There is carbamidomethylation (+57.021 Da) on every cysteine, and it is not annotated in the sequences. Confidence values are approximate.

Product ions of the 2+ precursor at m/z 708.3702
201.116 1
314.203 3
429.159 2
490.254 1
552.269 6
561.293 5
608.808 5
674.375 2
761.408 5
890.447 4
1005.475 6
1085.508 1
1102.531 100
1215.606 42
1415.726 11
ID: TVIPDESIASVER, 99%
Elemental formula: C60H102N16O23; Calculated mass: 1414.7304 Da; Mass error: -3.2 ppm; Matched intensity: 94%; Bonds covered: 8 of 12; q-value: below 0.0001; Source protein: Isocitrate dehydrogenase [NAD] subunit 2, mitochondrial (PDIGIT_LOCUS154, A0A9W4XFY5); Protein's organism: Periconia digitata
Ion assignments: b3+ (314.203), int(PDES) (429.159), y4+ (490.254), y5+ (561.293), y6+ (674.375), y7+ (761.408), y8+ (890.447), y9+ (1005.475), y10-NH3+ (1085.508), y10+ (1102.531), y11+ (1215.606), p+ (1415.726)

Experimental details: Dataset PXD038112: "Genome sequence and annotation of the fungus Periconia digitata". Taxonomy: Periconia digitata. The sample: strain: Y3 (CNCM I-4278); material: mycelium. For digestion, trypsin was used. What were the spectra measured on? timsTOF Pro.